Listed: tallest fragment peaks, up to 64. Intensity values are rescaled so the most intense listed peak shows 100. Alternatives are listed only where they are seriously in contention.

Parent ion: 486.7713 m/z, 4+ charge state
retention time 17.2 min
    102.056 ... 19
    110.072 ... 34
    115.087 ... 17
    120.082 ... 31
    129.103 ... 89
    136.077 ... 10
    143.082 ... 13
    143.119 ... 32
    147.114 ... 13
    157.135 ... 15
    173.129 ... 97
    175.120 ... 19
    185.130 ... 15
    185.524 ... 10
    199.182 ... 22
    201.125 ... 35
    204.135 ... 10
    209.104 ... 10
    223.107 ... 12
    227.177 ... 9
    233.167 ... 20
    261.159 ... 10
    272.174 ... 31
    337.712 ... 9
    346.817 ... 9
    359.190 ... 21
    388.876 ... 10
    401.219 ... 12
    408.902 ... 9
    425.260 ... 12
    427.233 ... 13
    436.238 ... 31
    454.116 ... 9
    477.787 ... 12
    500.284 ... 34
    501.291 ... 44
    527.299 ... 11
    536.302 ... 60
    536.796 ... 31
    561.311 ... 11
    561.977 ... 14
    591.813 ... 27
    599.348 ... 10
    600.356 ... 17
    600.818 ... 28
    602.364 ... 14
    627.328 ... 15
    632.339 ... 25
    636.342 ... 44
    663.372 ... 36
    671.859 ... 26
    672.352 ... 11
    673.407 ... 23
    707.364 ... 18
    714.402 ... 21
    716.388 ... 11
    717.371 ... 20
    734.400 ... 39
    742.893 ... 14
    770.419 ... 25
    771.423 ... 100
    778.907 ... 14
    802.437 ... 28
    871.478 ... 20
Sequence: LFKAAAAAETVHAHTHLR
Posterior probability: 99%
Elemental formula: C87H138N28O23 | Calculated monoisotopic mass: 1943.0490 Da | Precursor mass error: +3.7 ppm | Share of listed intensity explained: 55% | Neutral mass: 1943.056 Da
Fragment assignments: {"175.120": "y1+", "425.260": "y3+", "663.372": "y5+", "734.400": "y6+", "871.478": "y7+", "436.238": "y7++", "536.302": "y9++", "600.818": "y10++", "636.342": "y11++", "671.859": "y12++", "707.364": "y13++", "742.893": "y14++", "561.977": "y16+++", "261.159": "b2+", "602.364": "b6+", "673.407": "b7+", "716.388": "y6-H2O+", "717.371": "y6-NH3+", "359.190": "y6-NH3++", "427.233": "y7-H2O++", "527.299": "y9-H2O++", "591.813": "y10-H2O++", "627.328": "y11-H2O++", "632.339": "b13-H2O++", "233.167": "a2+", "115.087": "AA-CO internal", "143.082": "AA internal", "173.129": "TV-CO internal", "201.125": "TV internal", "209.104": "HA internal", "102.056": "E immonium", "110.072": "H immonium", "120.082": "F immonium"}

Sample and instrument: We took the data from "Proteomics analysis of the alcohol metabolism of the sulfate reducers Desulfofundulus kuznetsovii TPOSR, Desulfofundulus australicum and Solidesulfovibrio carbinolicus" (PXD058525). Sample conditions: material: cells; genotype: wild type; treatment: electron donor: methanol; dose: 20 mM; medium: sulfate basal medium with cobalt and vitamin B12; time: mid-exponential phase. The protein sample was treated with trypsin for digestion. How were the spectra acquired? On Orbitrap Exploris 480, using HCD.